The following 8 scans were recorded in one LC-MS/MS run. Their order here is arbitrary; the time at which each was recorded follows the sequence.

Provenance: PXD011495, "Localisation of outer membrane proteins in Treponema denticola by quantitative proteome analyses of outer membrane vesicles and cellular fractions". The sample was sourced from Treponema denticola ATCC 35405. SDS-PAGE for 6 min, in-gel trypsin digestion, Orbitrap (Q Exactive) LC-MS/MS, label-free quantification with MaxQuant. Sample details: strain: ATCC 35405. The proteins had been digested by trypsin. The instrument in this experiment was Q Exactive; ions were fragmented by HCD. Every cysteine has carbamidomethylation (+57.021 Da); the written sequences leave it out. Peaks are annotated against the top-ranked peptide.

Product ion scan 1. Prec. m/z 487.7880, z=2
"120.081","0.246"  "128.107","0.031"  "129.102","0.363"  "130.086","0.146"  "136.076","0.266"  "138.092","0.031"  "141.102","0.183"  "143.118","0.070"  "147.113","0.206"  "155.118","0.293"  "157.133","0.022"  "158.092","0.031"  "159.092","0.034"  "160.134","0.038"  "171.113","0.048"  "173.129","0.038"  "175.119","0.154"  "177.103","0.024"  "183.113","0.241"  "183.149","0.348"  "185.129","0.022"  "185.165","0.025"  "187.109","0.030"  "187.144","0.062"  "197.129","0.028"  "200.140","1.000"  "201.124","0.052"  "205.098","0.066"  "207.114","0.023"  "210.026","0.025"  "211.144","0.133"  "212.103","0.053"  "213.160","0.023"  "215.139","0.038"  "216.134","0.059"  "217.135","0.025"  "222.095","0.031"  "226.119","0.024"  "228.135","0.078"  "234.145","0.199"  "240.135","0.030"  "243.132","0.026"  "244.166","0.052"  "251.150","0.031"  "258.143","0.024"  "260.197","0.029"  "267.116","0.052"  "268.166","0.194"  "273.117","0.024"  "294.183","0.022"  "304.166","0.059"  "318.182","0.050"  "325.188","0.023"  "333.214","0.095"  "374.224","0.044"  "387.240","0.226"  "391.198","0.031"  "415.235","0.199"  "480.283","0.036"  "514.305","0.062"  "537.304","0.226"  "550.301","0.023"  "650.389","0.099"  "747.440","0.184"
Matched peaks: 147.113 [y1]; 234.145 [y2]; 333.214 [y3]; 480.283 [y4]; 537.304 [y5]; 650.389 [y6]; 747.440 [y7]; 374.224 [y7++]; 228.135 [b2]; 325.188 [b3]; 129.102 [y1-H2O]; 130.086 [y1-NH3]; 216.134 [y2-H2O]; 200.140 [a2]; 268.166 [internal PIG]; 304.166 [internal GFV]; 318.182 [internal IGF]; 391.198 [internal GFVS]; 415.235 [internal PIGF]; 514.305 [internal PIGFV]; 120.081 [imm F]
Putative peptide: NIPIGFVSK (0.99)
Retention time: 60.2 min

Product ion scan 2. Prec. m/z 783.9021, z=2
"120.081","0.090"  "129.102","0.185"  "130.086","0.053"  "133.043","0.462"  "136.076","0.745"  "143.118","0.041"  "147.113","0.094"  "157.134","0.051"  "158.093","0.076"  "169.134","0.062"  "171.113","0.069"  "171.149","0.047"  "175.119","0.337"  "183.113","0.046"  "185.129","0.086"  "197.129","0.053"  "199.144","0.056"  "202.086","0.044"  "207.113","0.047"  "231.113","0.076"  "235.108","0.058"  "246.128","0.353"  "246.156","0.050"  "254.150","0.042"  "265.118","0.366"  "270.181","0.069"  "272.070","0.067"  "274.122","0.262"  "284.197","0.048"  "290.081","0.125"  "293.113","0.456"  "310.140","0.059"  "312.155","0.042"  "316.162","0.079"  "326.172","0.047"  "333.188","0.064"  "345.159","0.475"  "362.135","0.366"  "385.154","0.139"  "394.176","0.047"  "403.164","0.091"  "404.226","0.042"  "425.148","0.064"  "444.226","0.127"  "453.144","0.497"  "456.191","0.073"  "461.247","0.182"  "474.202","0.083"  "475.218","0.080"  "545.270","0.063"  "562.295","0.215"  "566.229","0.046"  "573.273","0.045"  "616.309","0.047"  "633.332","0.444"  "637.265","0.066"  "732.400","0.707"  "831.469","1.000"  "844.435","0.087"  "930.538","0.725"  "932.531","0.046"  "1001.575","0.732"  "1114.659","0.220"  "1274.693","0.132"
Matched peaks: 175.119 [y1]; 246.156 [y2]; 333.188 [y3]; 404.226 [y4]; 461.247 [y5]; 562.295 [y6]; 633.332 [y7]; 732.400 [y8]; 831.469 [y9]; 930.538 [y10]; 1001.575 [y11]; 1114.659 [y12]; 1274.693 [y13]; 293.113 [b2]; 453.144 [b3]; 566.229 [b4]; 637.265 [b5]; 158.093 [y1-NH3]; 316.162 [y3-NH3]; 545.270 [y6-NH3]; 616.309 [y7-NH3]; 265.118 [a2]; 425.148 [a3]; 143.118 [internal AV-CO]; 157.134 [internal LA-CO]; 171.113 [internal AV]; 171.149 [internal VV-CO]; 185.129 [internal LA]; 199.144 [internal VV]; 246.128 [internal CL-CO]; 270.181 [internal AVV]; 272.070 [internal EC-H2O]; 274.122 [internal CL]; 284.197 [internal LAV]; 290.081 [internal EC]; 345.159 [internal CLA]; 385.154 [internal ECL-H2O]; 403.164 [internal ECL]; 444.226 [internal CLAV]; 474.202 [internal ECLA]; 133.043 [imm C(cam)]; 136.076 [imm Y]
Putative peptide: YECLAVVVATGASAR (0.99)
Retention time: 66.6 min

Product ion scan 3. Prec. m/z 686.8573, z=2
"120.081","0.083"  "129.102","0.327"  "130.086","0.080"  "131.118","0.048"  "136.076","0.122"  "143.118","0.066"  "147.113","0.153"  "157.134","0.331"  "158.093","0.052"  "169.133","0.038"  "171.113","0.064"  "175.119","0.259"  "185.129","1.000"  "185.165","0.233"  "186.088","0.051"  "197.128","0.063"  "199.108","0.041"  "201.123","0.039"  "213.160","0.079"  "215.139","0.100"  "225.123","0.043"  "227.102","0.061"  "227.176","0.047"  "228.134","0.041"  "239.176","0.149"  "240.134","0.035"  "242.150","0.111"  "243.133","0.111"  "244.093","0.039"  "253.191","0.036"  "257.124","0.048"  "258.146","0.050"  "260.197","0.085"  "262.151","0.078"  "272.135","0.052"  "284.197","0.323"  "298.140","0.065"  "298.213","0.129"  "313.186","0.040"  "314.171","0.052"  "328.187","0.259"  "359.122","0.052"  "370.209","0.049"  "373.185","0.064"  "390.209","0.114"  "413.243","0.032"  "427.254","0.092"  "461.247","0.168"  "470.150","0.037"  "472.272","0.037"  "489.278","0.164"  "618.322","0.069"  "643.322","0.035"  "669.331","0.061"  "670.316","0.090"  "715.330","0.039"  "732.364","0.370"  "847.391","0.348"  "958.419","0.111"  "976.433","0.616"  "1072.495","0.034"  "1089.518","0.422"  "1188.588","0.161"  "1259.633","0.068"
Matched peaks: 175.119 [y1]; 262.151 [y2]; 390.209 [y3]; 489.278 [y4]; 618.322 [y5]; 732.364 [y6]; 847.391 [y7]; 976.433 [y8]; 1089.518 [y9]; 1188.588 [y10]; 1259.633 [y11]; 185.129 [b2]; 284.197 [b3]; 158.093 [y1-NH3]; 373.185 [y3-NH3]; 958.419 [y8-H2O]; 1072.495 [y9-NH3]; 157.134 [a2]; 143.118 [internal AV-CO]; 171.113 [internal AV]; 185.165 [internal VI-CO]; 213.160 [internal VI]; 215.139 [internal IE-CO]; 225.123 [internal IE-H2O]; 228.134 [internal VQ]; 243.133 [internal IE]; 244.093 [internal NE]; 359.122 [internal EDN]
Putative peptide: IAVIEDNEVQSR (0.99)
Retention time: 45.2 min

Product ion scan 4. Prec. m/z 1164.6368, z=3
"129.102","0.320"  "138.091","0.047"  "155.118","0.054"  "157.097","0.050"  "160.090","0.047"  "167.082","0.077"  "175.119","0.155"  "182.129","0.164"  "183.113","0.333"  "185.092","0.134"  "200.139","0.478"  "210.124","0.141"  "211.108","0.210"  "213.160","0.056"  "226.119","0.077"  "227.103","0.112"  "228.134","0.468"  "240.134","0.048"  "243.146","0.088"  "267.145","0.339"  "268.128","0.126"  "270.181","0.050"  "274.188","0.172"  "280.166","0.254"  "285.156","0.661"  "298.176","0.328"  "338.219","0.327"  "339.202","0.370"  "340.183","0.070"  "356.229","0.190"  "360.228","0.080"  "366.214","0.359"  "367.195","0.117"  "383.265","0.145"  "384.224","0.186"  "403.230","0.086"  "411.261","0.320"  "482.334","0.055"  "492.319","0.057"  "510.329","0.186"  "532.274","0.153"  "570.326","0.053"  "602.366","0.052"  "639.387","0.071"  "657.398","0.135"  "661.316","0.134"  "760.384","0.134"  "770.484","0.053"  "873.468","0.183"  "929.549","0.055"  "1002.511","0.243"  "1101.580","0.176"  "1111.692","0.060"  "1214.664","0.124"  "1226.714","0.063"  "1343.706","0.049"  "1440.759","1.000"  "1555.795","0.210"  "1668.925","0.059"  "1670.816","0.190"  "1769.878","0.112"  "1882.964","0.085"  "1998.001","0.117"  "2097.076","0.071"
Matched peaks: 175.119 [y1]; 274.188 [y2]; 403.230 [y3]; 532.274 [y4]; 661.316 [y5]; 760.384 [y6]; 873.468 [y7]; 1002.511 [y8]; 1101.580 [y9]; 1214.664 [y10]; 1343.706 [y11]; 1440.759 [y12]; 1555.795 [y13]; 1670.816 [y14]; 1769.878 [y15]; 1882.964 [y16]; 1998.001 [y17]; 2097.076 [y18]; 228.134 [b2]; 285.156 [b3]; 384.224 [b4]; 210.124 [b2-H2O]; 211.108 [b2-NH3]; 267.145 [b3-H2O]; 268.128 [b3-NH3]; 366.214 [b4-H2O]; 367.195 [b4-NH3]; 200.139 [a2]; 356.229 [a4]; 129.102 [internal VG-CO]; 157.097 [internal VG]; 167.082 [internal PS-H2O]; 185.092 [internal PS]; 213.160 [internal IV]; 227.103 [internal PE]; 243.146 [internal NK]; 280.166 [internal PSI-H2O]; 298.176 [internal PSI]; 360.228 [internal IVF]; 411.261 [internal PSII]; 510.329 [internal PSIIV]; 657.398 [internal PSIIVF]
Putative peptide: QVGVPSIIVFLNKVDLVDDPELVELVEEEVR (0.99)
Retention time: 83.3 min

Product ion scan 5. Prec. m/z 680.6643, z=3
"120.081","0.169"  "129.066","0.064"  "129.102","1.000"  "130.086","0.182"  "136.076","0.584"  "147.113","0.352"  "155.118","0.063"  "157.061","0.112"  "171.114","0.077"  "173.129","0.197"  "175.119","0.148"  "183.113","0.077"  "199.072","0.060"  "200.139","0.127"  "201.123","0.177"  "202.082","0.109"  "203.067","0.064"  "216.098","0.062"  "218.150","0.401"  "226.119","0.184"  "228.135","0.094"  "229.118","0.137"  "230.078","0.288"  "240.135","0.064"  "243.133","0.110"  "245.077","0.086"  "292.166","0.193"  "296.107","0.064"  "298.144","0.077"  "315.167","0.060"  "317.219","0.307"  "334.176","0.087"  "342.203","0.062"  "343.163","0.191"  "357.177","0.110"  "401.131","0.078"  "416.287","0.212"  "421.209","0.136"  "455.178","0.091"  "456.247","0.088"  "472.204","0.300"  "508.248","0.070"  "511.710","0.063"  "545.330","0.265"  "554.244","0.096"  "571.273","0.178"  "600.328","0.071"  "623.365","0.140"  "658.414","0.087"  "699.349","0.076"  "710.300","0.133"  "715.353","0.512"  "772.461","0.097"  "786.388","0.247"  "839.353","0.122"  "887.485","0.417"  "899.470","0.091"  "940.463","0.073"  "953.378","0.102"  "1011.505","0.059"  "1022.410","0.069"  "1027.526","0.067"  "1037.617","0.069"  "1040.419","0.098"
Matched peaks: 147.113 [y1]; 218.150 [y2]; 317.219 [y3]; 416.287 [y4]; 545.330 [y5]; 658.414 [y6]; 772.461 [y7]; 887.485 [y8]; 292.166 [b2]; 421.209 [b3]; 298.144 [b5++]; 710.300 [b6]; 953.378 [b8]; 1040.419 [b9]; 129.102 [y1-H2O]; 130.086 [y1-NH3]; 200.139 [y2-H2O]; 201.123 [y2-NH3]; 1022.410 [b9-H2O]; 511.710 [b9-H2O++]; 171.114 [internal VA]; 202.082 [internal NS]; 203.067 [internal SD]; 228.135 [internal NI]; 229.118 [internal ID]; 230.078 [internal DN]; 243.133 [internal IE]; 245.077 [internal DE]; 315.167 [internal NSI]; 342.203 [internal IEV]; 343.163 [internal IDN]; 357.177 [internal NIE]; 456.247 [internal IDNI]; 472.204 [internal DNIE]; 136.076 [imm Y]
Putative peptide: YKESSDENSIDNIEVVAK (0.99)
Retention time: 51.0 min

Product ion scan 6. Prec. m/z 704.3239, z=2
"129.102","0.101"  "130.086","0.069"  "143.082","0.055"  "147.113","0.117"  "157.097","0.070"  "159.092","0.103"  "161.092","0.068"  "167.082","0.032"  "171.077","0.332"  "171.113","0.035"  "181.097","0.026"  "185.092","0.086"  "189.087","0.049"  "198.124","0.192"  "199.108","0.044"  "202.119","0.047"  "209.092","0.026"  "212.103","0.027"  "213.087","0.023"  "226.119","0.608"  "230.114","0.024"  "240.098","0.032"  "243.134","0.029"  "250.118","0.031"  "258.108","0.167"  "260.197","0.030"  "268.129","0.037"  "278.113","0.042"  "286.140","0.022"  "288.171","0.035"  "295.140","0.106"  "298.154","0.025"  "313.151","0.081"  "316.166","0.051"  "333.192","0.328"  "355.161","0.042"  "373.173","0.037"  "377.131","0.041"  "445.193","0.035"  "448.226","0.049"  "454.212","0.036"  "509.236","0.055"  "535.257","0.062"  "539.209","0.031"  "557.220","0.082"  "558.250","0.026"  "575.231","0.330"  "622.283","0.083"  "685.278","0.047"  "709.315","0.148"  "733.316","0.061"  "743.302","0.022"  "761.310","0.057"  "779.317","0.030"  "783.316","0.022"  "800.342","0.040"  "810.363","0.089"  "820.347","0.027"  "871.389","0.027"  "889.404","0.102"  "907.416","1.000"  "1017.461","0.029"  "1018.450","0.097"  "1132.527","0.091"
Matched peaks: 147.113 [y1]; 333.192 [y2]; 535.257 [y4]; 622.283 [y5]; 709.315 [y6]; 355.161 [y6++]; 810.363 [y7]; 907.416 [y8]; 454.212 [y8++]; 1132.527 [y10]; 189.087 [b2]; 373.173 [b4]; 129.102 [y1-H2O]; 130.086 [y1-NH3]; 316.166 [y2-NH3]; 889.404 [y8-H2O]; 1017.461 [y9-H2O]; 1018.450 [y9-NH3]; 509.236 [y9-H2O++]; 558.250 [y10-NH3++]; 171.077 [b2-H2O]; 258.108 [b3-H2O]; 161.092 [a2]; 157.097 [internal SP-CO]; 167.082 [internal SP-H2O]; 171.113 [internal PT-CO]; 181.097 [internal PT-H2O]; 185.092 [internal SP]; 198.124 [internal PQ-CO]; 199.108 [internal PT]; 226.119 [internal PQ]; 268.129 [internal TSP-H2O]; 286.140 [internal TSP]; 295.140 [internal SPQ-H2O]; 313.151 [internal SPQ]; 377.131 [internal SSSD]; 575.231 [internal PTSSSD]; 159.092 [imm W]
Putative peptide: STSPQPTSSSDWK (0.99)
Retention time: 30.6 min

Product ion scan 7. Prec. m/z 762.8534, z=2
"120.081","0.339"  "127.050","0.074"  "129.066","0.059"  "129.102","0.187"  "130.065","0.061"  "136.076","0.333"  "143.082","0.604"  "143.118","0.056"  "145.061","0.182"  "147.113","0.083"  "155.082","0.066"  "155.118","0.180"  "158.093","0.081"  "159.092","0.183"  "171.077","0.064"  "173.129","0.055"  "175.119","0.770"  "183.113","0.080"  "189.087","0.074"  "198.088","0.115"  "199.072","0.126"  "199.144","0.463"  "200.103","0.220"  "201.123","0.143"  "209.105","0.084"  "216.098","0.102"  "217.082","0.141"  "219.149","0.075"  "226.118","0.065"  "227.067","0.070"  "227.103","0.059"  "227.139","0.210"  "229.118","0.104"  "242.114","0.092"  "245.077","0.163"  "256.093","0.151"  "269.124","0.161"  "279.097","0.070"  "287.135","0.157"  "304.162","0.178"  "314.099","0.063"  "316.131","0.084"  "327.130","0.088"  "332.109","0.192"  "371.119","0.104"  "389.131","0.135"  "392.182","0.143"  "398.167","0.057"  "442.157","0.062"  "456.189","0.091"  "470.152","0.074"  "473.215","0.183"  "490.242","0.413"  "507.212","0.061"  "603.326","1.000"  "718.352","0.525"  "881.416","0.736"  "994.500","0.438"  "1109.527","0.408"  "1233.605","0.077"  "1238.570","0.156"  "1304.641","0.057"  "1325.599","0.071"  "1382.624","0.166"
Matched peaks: 175.119 [y1]; 304.162 [y2]; 490.242 [y3]; 603.326 [y4]; 718.352 [y5]; 881.416 [y6]; 994.500 [y7]; 1109.527 [y8]; 1238.570 [y9]; 1325.599 [y10]; 1382.624 [y11]; 143.082 [b2]; 200.103 [b3]; 287.135 [b4]; 158.093 [y1-NH3]; 473.215 [y3-NH3]; 269.124 [b4-H2O]; 398.167 [b5-H2O]; 127.050 [internal GS-H2O]; 129.066 [internal AG]; 145.061 [internal GS]; 189.087 [internal SE-CO]; 198.088 [internal AGS-H2O]; 199.072 [internal SE-H2O]; 201.123 [internal DL-CO]; 216.098 [internal AGS]; 217.082 [internal SE]; 227.067 [internal ED-H2O]; 229.118 [internal DL]; 245.077 [internal ED]; 279.097 [internal YD]; 314.099 [internal SED-H2O]; 316.131 [internal WE]; 332.109 [internal SED]; 389.131 [internal GSED]; 392.182 [internal DLY]; 507.212 [internal DLYD]; 136.076 [imm Y]; 159.092 [imm W]
Putative peptide: AAGSEDLYDIWER (0.99)
Retention time: 74.2 min

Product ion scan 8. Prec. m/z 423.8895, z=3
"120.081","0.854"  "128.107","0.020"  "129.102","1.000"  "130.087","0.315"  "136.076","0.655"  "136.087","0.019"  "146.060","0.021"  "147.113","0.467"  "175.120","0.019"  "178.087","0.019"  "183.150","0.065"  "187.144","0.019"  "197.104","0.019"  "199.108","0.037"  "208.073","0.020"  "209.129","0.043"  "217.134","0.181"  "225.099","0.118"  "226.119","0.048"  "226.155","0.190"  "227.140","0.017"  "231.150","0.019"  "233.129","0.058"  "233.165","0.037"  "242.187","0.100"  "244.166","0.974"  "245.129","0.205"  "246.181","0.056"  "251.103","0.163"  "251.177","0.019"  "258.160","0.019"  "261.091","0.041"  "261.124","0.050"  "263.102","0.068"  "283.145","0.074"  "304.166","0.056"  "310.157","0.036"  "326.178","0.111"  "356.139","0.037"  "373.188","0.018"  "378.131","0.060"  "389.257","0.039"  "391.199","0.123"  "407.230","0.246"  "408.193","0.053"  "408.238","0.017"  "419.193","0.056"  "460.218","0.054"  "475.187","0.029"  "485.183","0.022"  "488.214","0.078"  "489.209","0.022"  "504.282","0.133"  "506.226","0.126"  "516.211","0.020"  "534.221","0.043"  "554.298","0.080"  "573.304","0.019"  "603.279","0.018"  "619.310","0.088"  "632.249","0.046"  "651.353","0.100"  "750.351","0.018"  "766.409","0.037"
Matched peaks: 147.113 [y1]; 244.166 [y2]; 407.230 [y3]; 554.298 [y4]; 651.353 [y5]; 326.178 [y5++]; 242.187 [b2]; 389.257 [b3]; 504.282 [b4]; 619.310 [b5]; 310.157 [b5++]; 129.102 [y1-H2O]; 130.087 [y1-NH3]; 226.155 [y2-H2O]; 227.140 [y2-NH3]; 506.226 [y8-NH3++]; 217.134 [internal PF-CO]; 233.129 [internal YP-CO]; 245.129 [internal PF]; 261.124 [internal YP]; 263.102 [internal FD]; 378.131 [internal FDD]; 391.199 [internal KFD]; 408.193 [internal PFY]; 120.081 [imm F]; 136.076 [imm Y]
Putative peptide: IKFDDPFYPK (0.99)
Retention time: 63.1 min